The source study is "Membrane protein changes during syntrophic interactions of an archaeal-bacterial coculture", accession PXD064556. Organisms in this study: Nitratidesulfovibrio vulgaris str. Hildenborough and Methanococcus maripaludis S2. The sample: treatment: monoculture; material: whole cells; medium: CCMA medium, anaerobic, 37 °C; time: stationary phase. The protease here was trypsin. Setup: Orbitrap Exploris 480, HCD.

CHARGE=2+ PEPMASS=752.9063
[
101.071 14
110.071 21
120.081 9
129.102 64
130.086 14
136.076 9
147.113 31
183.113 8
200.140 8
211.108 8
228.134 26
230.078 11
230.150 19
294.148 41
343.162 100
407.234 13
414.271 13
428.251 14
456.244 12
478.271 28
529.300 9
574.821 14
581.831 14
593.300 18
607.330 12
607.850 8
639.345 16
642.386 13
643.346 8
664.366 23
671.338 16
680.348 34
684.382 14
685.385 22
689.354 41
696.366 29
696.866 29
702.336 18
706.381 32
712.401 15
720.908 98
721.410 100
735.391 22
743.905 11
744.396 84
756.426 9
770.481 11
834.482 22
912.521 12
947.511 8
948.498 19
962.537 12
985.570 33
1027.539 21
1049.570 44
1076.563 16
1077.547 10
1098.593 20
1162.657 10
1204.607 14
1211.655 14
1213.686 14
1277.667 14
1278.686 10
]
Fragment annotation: 101.071 = imm(Q), 129.102 = y1-18, 130.086 = y1-17, 147.113 = y1, 200.140 = a2, 211.108 = b2-17, 228.134 = b2, 230.078 = int(ND), 230.150 = y2-64, 294.148 = y2, 343.162 = b3, 407.234 = y3, 414.271 = y4-64, 428.251 = a4, 456.244 = b4, 478.271 = y4, 529.300 = y5-64, 581.831 = y10^2+, 593.300 = y5, 639.345 = y11^2+, 642.386 = y6-64, 643.346 = a6, 664.366 = y12-64^2+, 671.338 = b6, 689.354 = y6-17, 696.366 = y12^2+, 696.866 = y12^2+ M+1, 706.381 = y6, 720.908 = parent-64^2+, 721.410 = parent-64^2+ M+1, 743.905 = parent-18^2+, 744.396 = parent-17^2+, 770.481 = y7-64, 834.482 = y7, 912.521 = b8, 962.537 = y8, 985.570 = y9-64, 1027.539 = b9, 1049.570 = y9, 1098.593 = b10, 1162.657 = y10, 1211.655 = b11, 1213.686 = y11-64, 1277.667 = y11
Candidate: INDLSQKLDALM(ox)K - confident
Mods: oxidation on M12
Chemical formula: C64H113N17O22S
Source protein: Flagella accessory protein D (flaD, Q6LWN9)
Position in protein: 83-95
Protein's organism: Methanococcus maripaludis
Measured neutral mass: 1503.798 Da